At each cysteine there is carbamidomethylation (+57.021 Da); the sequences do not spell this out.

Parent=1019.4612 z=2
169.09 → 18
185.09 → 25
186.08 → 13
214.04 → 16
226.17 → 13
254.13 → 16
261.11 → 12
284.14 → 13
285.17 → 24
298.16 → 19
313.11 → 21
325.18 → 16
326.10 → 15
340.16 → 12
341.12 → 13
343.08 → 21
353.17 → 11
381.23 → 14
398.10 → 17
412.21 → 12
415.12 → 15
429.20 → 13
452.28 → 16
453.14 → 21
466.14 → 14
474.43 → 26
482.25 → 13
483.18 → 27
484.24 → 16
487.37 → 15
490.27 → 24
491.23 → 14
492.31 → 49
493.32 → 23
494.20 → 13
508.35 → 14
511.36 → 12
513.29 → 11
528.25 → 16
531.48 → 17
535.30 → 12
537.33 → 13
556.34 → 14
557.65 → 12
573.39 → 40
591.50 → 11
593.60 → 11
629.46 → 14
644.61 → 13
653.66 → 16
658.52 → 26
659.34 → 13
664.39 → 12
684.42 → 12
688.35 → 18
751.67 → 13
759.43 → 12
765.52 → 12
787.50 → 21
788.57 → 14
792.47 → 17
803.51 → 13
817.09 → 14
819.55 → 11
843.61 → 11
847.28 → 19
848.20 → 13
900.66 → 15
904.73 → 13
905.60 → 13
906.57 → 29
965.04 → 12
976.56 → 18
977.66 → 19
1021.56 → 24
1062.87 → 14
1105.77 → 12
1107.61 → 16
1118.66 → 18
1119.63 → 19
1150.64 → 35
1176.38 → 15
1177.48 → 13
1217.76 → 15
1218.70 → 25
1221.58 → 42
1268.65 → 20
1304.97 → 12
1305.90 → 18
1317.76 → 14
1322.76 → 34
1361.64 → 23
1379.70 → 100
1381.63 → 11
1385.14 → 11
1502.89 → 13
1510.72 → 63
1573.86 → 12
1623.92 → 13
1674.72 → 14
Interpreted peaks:
  185.09 y1+
  298.16 y2+
  573.39 y4+
  759.43 y6+
  906.57 y7+
  1021.56 y8+
  1150.64 y9+
  1221.58 y10+
  1322.76 y11+
  1379.70 y12+
  1510.72 y13+
  1623.92 y14+
  415.12 b4+
  528.25 b5+
  659.34 b6+
  556.34 y4-NH3+
  1361.64 y12-H2O+
  169.09 b2-NH3+
  398.10 b4-NH3+
  511.36 b5-NH3+
  688.35 y5+ or a7+
Candidate: GQNDLMGTAEDFADQFLR(+10.01)
Match confidence: secure
Mods: a heavy SILAC label on R18 | Chemical formula: C80[13C]6H130N20[15N]4O31S | Mass error: -2.9 ppm | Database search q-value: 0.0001 | Observed mass: 2036.908 Da | Order not fixed by the main ion series: G1-D4, A13-D14, Q15-F16

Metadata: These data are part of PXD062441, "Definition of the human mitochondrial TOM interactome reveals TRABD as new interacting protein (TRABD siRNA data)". The sample analysed here came from Homo sapiens. The protein sample was treated with trypsin for digestion. The peptide ions were fragmented by HCD; the mass spectrometer was Orbitrap Ascend. Low-resolution MS/MS; allow 0.5 m/z on fragment masses.